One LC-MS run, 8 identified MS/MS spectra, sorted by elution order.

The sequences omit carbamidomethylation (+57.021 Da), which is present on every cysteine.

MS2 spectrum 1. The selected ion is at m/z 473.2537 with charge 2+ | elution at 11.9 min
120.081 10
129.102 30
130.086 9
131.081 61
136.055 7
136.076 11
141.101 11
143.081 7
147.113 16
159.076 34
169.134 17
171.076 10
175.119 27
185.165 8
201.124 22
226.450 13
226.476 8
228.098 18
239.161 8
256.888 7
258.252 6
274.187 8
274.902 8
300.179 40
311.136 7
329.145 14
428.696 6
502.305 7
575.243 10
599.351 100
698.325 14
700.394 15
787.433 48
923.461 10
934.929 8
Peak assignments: 175.119 (y1 +R), 274.187 (y2 +V), 502.305 (y4 +VE), 599.351 (y5 +P), 300.179 (y5^2), 700.394 (y6 +T), 787.433 (y7 +S), 159.076 (b2 +SA), 228.098 (b3-18), 329.145 (b4-18), 131.081 (a2)
Best candidate: SASTPVEVR 0.99
Calculated mass: 944.4927 Da

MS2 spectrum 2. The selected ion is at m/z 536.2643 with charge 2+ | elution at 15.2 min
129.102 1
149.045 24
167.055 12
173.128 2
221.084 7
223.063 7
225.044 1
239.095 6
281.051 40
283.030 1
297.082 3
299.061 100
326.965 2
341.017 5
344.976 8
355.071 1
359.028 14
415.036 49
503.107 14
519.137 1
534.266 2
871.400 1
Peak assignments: 534.266 (y4), 871.400 (y7 +AEH), 173.128 (a2)
Best candidate: SIAEHPFDR 0.90
Calculated mass: 1070.5145 Da

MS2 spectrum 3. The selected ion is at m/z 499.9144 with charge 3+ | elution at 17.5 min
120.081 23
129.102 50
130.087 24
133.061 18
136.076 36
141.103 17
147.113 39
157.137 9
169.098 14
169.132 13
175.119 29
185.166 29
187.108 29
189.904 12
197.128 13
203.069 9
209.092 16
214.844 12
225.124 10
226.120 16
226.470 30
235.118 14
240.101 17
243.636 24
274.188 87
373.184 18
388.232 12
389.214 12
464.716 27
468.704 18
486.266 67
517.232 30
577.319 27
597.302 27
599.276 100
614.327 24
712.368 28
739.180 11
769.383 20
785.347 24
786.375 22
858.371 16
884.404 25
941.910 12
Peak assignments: 175.119 (y1 +R), 274.188 (y2 +V), 389.214 (y3 +D), 486.266 (y4 +P), 243.636 (y4^2), 614.327 (y5 +Q), 786.375 (y7 +GD), 373.184 (b3 +SRE), 599.276 (b5 +PE), 712.368 (b6 +L), 769.383 (b7 +G), 884.404 (b8 +D), 597.302 (y5-17), 226.120 (int QP)
Best candidate: SREPELGDQPDVR 0.99
Calculated mass: 1496.7219 Da

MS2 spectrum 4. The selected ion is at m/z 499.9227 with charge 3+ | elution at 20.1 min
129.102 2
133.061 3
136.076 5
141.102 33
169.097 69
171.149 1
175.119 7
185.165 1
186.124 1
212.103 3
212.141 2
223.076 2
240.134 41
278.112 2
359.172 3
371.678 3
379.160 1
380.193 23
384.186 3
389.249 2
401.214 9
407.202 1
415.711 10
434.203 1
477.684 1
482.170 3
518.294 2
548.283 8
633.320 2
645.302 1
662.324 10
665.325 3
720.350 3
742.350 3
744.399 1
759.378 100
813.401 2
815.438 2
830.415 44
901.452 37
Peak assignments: 175.119 (y1 +R), 389.249 (y3 +TL), 518.294 (y4 +E), 633.320 (y5 +D), 720.350 (y6 +S), 665.325 (b6), 662.324 (b12^2), 186.124 (y3-18^2), 171.149 (a2)
Best candidate: VVEHEALSDETLR 0.90
Calculated mass: 1496.7471 Da

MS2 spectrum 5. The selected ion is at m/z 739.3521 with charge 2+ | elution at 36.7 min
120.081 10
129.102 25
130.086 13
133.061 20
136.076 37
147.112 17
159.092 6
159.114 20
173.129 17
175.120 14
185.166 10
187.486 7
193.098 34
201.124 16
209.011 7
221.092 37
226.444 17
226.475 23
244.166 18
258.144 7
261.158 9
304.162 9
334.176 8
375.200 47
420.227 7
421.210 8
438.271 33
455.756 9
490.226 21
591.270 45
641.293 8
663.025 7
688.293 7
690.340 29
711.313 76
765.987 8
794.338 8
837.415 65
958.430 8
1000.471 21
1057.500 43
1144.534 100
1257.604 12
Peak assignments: 175.120 (y1 +R), 304.162 (y2 +E), 375.200 (y3 +A), 490.226 (y4 +D), 591.270 (y5 +T), 690.340 (y6 +V), 837.415 (y7 +F), 1000.471 (y8 +Y), 1057.500 (y9 +G), 1144.534 (y10 +S), 1257.604 (y11 +I), 221.092 (b2 +GY), 334.176 (b3 +I), 421.210 (b4 +S), 641.293 (b6 +GY), 193.098 (a2), 173.129 (int IS-28), 201.124 (int IS), 258.144 (int ISG), 120.081 (immonium F), 136.076 (immonium Y)
Best candidate: GYISGYFVTDAER 0.99
Calculated mass: 1476.6885 Da

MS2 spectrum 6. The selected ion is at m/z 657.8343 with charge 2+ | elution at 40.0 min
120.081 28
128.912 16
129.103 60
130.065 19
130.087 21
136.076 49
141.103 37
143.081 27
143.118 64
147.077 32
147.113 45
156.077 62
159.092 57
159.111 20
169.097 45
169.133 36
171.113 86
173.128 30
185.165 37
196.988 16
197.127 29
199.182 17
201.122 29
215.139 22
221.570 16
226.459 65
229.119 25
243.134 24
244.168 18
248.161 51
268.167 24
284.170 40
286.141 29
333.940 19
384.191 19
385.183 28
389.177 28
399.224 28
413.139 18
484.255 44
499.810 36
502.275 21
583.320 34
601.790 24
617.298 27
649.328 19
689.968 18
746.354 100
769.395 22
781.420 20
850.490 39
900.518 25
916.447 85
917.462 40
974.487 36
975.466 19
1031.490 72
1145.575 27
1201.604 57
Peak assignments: 147.113 (y1 +K), 284.170 (y2 +H), 502.275 (y4 +AF), 617.298 (y5 +D), 746.354 (y6 +E), 916.447 (y8 +GI), 1201.604 (y11 +GLD), 171.113 (b2 +IG), 399.224 (b4 +LD), 1031.490 (b10), 129.103 (y1-18), 130.087 (y1-17), 143.118 (a2), 649.328 (precursor-17^2), 286.141 (int GLD), 120.081 (immonium F)
Best candidate: IGLDGIEDAFHK 0.90
Calculated mass: 1313.6616 Da

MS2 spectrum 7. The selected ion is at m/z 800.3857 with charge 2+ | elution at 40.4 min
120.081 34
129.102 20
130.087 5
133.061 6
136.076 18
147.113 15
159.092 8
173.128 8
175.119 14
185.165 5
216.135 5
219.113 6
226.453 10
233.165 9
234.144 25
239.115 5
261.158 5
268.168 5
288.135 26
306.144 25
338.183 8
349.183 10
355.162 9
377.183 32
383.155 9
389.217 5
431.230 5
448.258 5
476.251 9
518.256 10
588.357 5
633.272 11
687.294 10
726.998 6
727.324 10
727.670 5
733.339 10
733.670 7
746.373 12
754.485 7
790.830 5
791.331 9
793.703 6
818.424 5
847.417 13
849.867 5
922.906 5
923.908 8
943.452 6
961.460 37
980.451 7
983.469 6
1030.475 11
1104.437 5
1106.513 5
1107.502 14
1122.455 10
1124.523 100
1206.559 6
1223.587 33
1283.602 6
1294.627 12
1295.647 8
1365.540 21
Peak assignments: 175.119 (y1 +R), 389.217 (y3 +VD), 518.256 (y4 +E), 746.373 (y6 +LD), 847.417 (y7 +T), 961.460 (y8 +N), 1124.523 (y9 +Y), 1223.587 (y10 +V), 1294.627 (y11 +A), 306.144 (b3 +ASF), 377.183 (b4 +A), 476.251 (b5 +V), 943.452 (y8-18), 1106.513 (y9-18), 1107.502 (y9-17), 1206.559 (y10-17), 288.135 (b3-18), 448.258 (a5), 219.113 (int FA), 120.081 (immonium F), 136.076 (immonium Y)
Best candidate: ASFAVYNTLDEVDR 0.99
Calculated mass: 1598.7577 Da

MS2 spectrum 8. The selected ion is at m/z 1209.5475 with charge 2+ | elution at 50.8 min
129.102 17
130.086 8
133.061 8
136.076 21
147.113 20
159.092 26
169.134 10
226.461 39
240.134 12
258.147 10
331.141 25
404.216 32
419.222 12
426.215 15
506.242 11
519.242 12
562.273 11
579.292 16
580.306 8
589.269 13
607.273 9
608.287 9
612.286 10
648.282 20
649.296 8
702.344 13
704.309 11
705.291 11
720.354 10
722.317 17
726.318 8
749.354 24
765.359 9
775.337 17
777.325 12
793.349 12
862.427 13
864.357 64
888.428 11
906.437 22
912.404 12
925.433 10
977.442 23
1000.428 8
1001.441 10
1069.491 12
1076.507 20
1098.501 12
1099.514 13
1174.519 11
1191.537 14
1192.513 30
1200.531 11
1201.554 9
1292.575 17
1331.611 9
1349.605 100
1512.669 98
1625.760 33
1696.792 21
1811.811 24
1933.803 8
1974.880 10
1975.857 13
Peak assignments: 147.113 (y1 +K), 404.216 (y4 +GAE), 519.242 (y5 +D), 648.282 (y6 +E), 777.325 (y7 +E), 864.357 (y8 +S), 977.442 (y9 +I), 1076.507 (y10 +V), 1191.537 (y11 +D), 1292.575 (y12 +T), 1349.605 (y13 +G), 1512.669 (y14 +Y), 1625.760 (y15 +L), 1696.792 (y16 +A), 1811.811 (y17 +D), 1974.880 (y18 +Y), 331.141 (b3 +WGS), 722.317 (b6 +LYD), 793.349 (b7 +A), 906.437 (b8 +L), 1069.491 (b9 +Y), 129.102 (y1-18), 130.086 (y1-17), 258.147 (y2-18), 1174.519 (y11-17), 1331.611 (y13-18), 426.215 (b4-18), 589.269 (b5-18), 704.309 (b6-18), 775.337 (b7-18), 888.428 (b8-18), 765.359 (a7), 136.076 (immonium Y), 159.092 (immonium W)
Best candidate: WGSLYDALYGTDVISEEDGAEK 0.98
Calculated mass: 2417.0911 Da

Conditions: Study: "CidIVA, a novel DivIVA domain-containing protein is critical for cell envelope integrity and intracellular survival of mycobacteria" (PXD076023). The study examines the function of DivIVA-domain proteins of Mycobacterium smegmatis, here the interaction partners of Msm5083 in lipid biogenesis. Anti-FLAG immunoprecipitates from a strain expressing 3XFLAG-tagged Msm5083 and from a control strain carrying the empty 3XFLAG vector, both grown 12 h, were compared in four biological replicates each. The sample: organism: Mycobacterium smegmatis; material: cell lysate immunoprecipitate; treatment: anti-FLAG pull-down; time: 12 h growth. Proteolytic enzyme: trypsin. Instrument: orbitrap (fragmentation by HCD).